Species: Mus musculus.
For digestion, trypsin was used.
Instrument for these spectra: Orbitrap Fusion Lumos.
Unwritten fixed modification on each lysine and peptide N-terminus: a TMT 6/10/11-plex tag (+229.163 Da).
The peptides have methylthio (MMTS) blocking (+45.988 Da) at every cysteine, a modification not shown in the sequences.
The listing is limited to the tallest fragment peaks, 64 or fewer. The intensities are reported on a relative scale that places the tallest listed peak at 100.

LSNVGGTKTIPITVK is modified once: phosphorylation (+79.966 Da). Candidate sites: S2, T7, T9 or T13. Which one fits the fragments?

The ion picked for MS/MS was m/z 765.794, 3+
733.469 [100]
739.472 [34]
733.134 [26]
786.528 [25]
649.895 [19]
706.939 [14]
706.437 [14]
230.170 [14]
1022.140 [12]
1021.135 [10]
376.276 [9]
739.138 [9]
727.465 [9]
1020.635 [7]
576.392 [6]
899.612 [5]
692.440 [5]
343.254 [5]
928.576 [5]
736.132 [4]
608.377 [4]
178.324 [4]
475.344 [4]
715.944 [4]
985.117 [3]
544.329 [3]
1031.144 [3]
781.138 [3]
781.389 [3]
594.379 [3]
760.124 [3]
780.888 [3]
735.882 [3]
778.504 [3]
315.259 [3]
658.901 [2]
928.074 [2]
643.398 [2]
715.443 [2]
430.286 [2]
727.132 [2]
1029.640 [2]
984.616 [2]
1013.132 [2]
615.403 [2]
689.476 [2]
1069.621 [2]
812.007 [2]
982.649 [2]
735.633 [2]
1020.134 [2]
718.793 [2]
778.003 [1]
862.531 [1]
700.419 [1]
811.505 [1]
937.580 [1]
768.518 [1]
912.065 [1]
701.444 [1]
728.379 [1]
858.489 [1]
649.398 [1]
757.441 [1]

The signal assigned to b8++ at 608.377 and b7 at 858.489 is compatible with T9 and not with T7. Localization to T9 is in line with y3 at 576.392, y5 at 786.528 and y6 at 899.612; localization to T13 is not. b3 at 544.329, b8++ at 608.377 and b4 at 643.398: consistent with T9, not with S2. Result: site T9, LSNVGGTKT(ph)IPITVK.

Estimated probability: 0.99
Annotated peaks:
tag ion 230.170
a1 315.259
b1 343.254
y1 376.276
b2 430.286
y2 475.344
b3 544.329
y3 576.392
b8++ 608.377
a4 615.403
b4 643.398
b9-H3PO4++ 649.895
y4 689.476
b5 700.419
b10-H3PO4++ 706.437
b10-H3PO4++ isotope 706.939
parent-H3PO4+++ 733.134
b6 757.441
parent-NH3+++ 760.124
y5-H2O 768.518
y11-H3PO4++ 778.003
y11-H3PO4++ isotope 778.504
y5 786.528
b12-H3PO4++ 811.505
b12-H3PO4++ isotope 812.007
b7 858.489
y6 899.612
y14-H3PO4++ 928.074
y14-H3PO4++ isotope 928.576
y7-H3PO4 982.649